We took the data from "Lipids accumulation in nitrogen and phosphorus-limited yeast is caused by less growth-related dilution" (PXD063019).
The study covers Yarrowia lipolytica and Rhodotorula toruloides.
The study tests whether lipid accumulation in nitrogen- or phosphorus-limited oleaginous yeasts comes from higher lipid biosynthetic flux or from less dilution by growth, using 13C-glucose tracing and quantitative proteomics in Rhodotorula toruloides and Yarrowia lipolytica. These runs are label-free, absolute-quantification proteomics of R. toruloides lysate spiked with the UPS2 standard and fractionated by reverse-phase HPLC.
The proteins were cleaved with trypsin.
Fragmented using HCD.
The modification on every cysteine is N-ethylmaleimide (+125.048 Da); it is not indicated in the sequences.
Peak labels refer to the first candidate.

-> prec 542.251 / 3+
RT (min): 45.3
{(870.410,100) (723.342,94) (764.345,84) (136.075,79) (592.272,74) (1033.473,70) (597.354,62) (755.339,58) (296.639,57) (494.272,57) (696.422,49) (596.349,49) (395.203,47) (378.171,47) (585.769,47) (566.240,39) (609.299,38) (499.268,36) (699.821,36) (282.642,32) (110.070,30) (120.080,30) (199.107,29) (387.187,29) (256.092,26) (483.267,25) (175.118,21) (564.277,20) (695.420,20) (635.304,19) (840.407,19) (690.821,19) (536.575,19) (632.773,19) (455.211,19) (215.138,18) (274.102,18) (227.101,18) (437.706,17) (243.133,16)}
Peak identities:
mz,ion
175.118,y1 +R
395.203,y3 +GY
494.272,y4 +V
609.299,y5 +D
723.342,y6 +N
870.410,y7 +F
1033.473,y8 +Y
585.769,y9++ +H
635.304,y10++ +V
699.821,y11++ +E
764.345,y12++ +E
227.101,b2 +PE
455.211,b4 +EV
592.272,b5 +H
296.639,b5++
755.339,b6 +Y
378.171,b6++
566.240,b9++ +FND
690.821,y11-H2O++
199.107,a2
564.277,a5
536.575,p-NH3+++
110.070,immonium H
120.080,immonium F
136.075,immonium Y
Shortlist: {"PEEVHYFNDVGYR": "confident"}
Mods: none | Molecular formula: C74H101N19O23 | Share of listed intensity explained: 73% | Bond coverage: 11 of 12 | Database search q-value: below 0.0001 | Neutral mass: 1623.731 Da | Residues whose order the peaks leave open: G11-Y12